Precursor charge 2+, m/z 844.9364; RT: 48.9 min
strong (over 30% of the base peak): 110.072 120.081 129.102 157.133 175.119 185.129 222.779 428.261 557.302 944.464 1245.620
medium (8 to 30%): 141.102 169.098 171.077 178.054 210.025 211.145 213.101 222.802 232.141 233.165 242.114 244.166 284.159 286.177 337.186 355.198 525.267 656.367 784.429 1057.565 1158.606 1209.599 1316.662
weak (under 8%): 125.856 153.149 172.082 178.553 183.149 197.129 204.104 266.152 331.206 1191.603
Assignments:
- a_2, 157.133
- y_1, 175.119
- b_2, 185.129
- internal PV, 197.129
- y_2, 232.141
- b_3, 286.177
- y_3, 331.206
- b_4-H2O, 355.198
- y_4, 428.261
- y_5, 557.302
- y_6, 656.367
- y_7, 784.429
- y_8, 944.464
- y_9, 1057.565
- y_10, 1158.606
- y_11, 1245.620
- y_12, 1316.662
Possible sequences:
  ALTSASTLC[+57.0215]QVEPVGR (99%)
Modifications: carbamidomethylation on C9
Explained intensity: 54%
Taxon: Homo sapiens
Measured neutral mass: 1687.858 Da
Stretches of unproven order: A1-L2

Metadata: Sample species: Homo sapiens. Sample details: material: colon tissue; method: LC-MS/MS, Q Exactive HF. Fragmentation = HCD.